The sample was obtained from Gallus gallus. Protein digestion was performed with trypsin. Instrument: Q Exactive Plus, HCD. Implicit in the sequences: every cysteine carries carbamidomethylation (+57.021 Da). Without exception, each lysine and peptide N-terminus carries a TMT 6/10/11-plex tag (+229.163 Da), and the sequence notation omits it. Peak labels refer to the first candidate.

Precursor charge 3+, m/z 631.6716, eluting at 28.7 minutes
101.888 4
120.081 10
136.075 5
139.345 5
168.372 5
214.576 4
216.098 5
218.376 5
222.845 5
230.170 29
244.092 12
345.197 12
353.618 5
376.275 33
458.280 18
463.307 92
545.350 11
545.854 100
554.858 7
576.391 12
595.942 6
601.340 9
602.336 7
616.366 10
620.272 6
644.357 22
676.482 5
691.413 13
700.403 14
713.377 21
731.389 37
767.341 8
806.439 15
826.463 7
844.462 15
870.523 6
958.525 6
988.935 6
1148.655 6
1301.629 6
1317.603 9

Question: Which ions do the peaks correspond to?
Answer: 216.098 is int. NE-CO; 230.170 is cleaved tag; 244.092 is int. NE; 345.197 is b1; 376.275 is y1; 458.280 is b2; 463.307 is y2; 576.391 is y3; 616.366 is a3; 644.357 is b3; 691.413 is y4; 713.377 is b4-H2O; 731.389 is b4; 806.439 is y5; 826.463 is b5-H2O; 844.462 is b5; 958.525 is b6; 1317.603 is b9

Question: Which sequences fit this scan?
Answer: DLWSLNEDDISK
Confidence: 0.99
Lower-ranked matches: none found

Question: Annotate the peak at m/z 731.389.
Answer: The identity of the m/z 731.389 peak is b4: the first 4 residues (DLWS), charge 1+.

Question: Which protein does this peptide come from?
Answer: ATP binding cassette subfamily C member 3 (ABCC3, F1NM51), residues 234 to 245.

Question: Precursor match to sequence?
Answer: Referenced to the computed m/z of 631.6717, the error is -0.2 ppm.